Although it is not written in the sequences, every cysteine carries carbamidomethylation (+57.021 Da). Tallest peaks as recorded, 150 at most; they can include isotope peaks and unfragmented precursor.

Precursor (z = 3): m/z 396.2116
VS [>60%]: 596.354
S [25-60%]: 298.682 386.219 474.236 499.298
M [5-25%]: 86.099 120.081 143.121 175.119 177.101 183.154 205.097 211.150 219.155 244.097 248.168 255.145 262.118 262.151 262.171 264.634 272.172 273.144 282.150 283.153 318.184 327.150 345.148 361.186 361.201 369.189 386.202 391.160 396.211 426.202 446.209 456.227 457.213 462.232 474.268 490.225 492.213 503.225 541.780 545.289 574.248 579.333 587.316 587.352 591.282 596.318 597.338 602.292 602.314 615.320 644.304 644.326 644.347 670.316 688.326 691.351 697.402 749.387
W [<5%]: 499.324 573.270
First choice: VFNETPINPR
Match confidence: very strong, 99%
Next best: none in contention
PTMs: none | Elemental formula: C53H83N15O16 | Monoisotopic mass: 1185.6142 Da | Intensity explained: 52% | Source protein: Coatomer subunit gamma-1 (COPG1, Q9Y678) | Position in protein: 33-42 | Protein's organism: Homo sapiens | Observed mass: 1185.613 Da | Residues the ladder does not order: V1-N3
Peak labels:
imm(L/I) 86.10
imm(F) 120.08
y1 175.12
y2-NH3 255.15
int. FN 262.12
y2 272.17
y5++ 298.68
b3 361.19
y3-NH3 369.19
y3 386.22
int. FNE 391.16
precursor+++ 396.21
y8-NH3++ 462.23
b4 490.23
int. FNET 492.21
y4 499.30
b5-H2O 573.27
b5-NH3 574.25
y5-NH3 579.33
b5 591.28
y5 596.35
b6-H2O 670.32
b6 688.33
y6 697.40

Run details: The sample originates from Homo sapiens. Digestion was done with trypsin. Instrument of acquisition: TripleTOF 5600.